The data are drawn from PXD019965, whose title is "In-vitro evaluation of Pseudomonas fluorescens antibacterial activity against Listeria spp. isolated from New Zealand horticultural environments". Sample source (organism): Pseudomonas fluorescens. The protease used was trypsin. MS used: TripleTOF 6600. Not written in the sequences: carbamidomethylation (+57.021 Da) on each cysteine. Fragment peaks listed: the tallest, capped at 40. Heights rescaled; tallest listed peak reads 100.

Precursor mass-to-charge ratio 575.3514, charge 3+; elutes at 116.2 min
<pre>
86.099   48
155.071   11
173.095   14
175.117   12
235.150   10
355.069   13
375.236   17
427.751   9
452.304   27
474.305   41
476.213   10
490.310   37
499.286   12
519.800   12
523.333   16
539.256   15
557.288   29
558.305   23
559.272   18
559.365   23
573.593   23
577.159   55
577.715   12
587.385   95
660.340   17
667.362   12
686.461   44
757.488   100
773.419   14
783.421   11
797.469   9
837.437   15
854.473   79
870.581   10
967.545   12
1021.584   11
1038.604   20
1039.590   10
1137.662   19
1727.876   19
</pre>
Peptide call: TALNVIGNALAVLVISR - very high, 99%
Modifications: none
Formula: C77H138N22O22
Error: -1.9 ppm
Explained intensity: 57%
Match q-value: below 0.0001
Measured neutral mass: 1723.032 Da
Order not shown by the fragments: T1-A2, L3-V5, I6-N8, I15-S16
Peak assignments:
m/z 86.10: imm. L/I
m/z 173.10: b2
m/z 175.12: y1
m/z 375.24: y3
m/z 474.31: y4
m/z 499.29: b5
m/z 587.39: y5
m/z 686.46: y6
m/z 757.49: y7
m/z 783.42: b8
m/z 837.44: b9-17
m/z 854.47: b9
m/z 870.58: y8
m/z 967.55: b10
m/z 1021.58: b11-17
m/z 1038.60: b11
m/z 1137.66: b12